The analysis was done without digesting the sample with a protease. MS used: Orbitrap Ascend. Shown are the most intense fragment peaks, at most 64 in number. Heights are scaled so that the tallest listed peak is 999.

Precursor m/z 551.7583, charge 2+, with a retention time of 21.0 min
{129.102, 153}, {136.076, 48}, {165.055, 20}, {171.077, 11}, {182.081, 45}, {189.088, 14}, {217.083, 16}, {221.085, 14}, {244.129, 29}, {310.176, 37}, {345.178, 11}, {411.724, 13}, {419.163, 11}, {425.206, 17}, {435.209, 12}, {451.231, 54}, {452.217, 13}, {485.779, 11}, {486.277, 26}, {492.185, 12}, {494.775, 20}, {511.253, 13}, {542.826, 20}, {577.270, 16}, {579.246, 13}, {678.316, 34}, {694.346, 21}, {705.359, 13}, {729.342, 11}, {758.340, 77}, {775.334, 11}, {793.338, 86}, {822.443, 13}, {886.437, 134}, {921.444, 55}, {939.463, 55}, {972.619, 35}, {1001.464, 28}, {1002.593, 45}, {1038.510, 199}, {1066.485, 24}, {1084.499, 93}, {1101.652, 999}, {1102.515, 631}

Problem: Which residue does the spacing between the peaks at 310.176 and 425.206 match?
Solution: gap=115.030; residue=aspartate (D); residue mass=115.027

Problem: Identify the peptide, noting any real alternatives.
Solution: TDKSM[+15.9949]VDKY (confidence 0.99)

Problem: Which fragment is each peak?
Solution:
182.081 y1
310.176 y2
425.206 y3
758.340 y6
886.437 y7
1001.464 y8
217.083 b2
345.178 b3
579.246 b5
678.316 b6
793.338 b7
921.444 b8
694.346 y6-CH4SO
822.443 y7-CH4SO
435.209 y7-NH3++
729.342 b7-CH4SO
775.334 b7-H2O
452.217 b8-H2O++
189.088 a2
1102.515 parent
136.076 immonium Y

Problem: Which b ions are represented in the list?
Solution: b2, b3, b5, b6, b7 and b8.

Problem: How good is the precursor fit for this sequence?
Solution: The m/z calculates to 551.7579, so the error is +0.7 ppm.

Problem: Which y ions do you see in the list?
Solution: y1, y2, y3, y6, y7 and y8.

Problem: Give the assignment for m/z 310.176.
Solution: At m/z 310.176: y2, corresponding to the last 2 residues (KY), charge 1+.